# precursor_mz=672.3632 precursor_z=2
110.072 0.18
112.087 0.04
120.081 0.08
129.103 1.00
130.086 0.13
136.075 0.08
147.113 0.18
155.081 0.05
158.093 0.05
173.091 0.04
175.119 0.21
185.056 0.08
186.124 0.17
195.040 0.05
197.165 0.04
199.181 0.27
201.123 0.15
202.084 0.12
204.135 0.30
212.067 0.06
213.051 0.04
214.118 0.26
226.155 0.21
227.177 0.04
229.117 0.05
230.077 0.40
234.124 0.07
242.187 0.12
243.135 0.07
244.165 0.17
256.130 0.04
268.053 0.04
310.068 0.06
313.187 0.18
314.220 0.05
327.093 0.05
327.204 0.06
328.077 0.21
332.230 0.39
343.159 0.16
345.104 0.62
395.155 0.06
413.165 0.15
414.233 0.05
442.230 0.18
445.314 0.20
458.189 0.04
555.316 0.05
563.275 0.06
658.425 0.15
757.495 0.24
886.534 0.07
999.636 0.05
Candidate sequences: {"DNDLEVNVLKGK": "tentative", "DNDLEVNVIKGK": "tentative"}
Measured neutral mass: 1342.712 Da
Annotated peaks under the best match:
110.072 0.18 "none"
112.087 0.04 "none"
120.081 0.08 "none"
129.103 1.00 "y1-H2O"
130.086 0.13 "y1-NH3"
136.075 0.08 "none"
147.113 0.18 "y1"
155.081 0.05 "none"
158.093 0.05 "none"
173.091 0.04 "none"
175.119 0.21 "none"
185.056 0.08 "none"
186.124 0.17 "y2-H2O"
195.040 0.05 "none"
197.165 0.04 "none"
199.181 0.27 "none"
201.123 0.15 "DL-CO internal"
202.084 0.12 "a2"
204.135 0.30 "y2"
212.067 0.06 "b2-H2O"
213.051 0.04 "b2-NH3"
214.118 0.26 "VN internal"
226.155 0.21 "none"
227.177 0.04 "none"
229.117 0.05 "DL internal"
230.077 0.40 "b2"
234.124 0.07 "none"
242.187 0.12 "LK internal"
243.135 0.07 "LE internal"
244.165 0.17 "none"
256.130 0.04 "none"
268.053 0.04 "none"
310.068 0.06 "none"
313.187 0.18 "VNV internal"
314.220 0.05 "y3-H2O"
327.093 0.05 "b3-H2O"
327.204 0.06 "NVL internal"
328.077 0.21 "b3-NH3"
332.230 0.39 "y3"
343.159 0.16 "NDL internal"
345.104 0.62 "b3"
395.155 0.06 "none"
413.165 0.15 "none"
414.233 0.05 "none"
442.230 0.18 "EVNV internal"
445.314 0.20 "y4"
458.189 0.04 "b4"
555.316 0.05 "none"
563.275 0.06 "none"
658.425 0.15 "y6"
757.495 0.24 "y7"
886.534 0.07 "y8"
999.636 0.05 "none"

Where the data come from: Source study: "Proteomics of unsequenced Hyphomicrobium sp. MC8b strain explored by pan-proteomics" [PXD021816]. Taxonomy: Hyphomicrobium sp. MC8b. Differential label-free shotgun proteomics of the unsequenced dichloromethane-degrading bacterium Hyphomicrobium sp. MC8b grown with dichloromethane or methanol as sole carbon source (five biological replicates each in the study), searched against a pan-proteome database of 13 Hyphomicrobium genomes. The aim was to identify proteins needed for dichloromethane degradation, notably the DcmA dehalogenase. Conditions of this sample: strain: MC8b; material: cells; medium: mineral minimal medium; time: exponential phase; genome: PRJEB40967. For digestion, trypsin was used. Measurements were performed with Q Exactive HF as the instrument.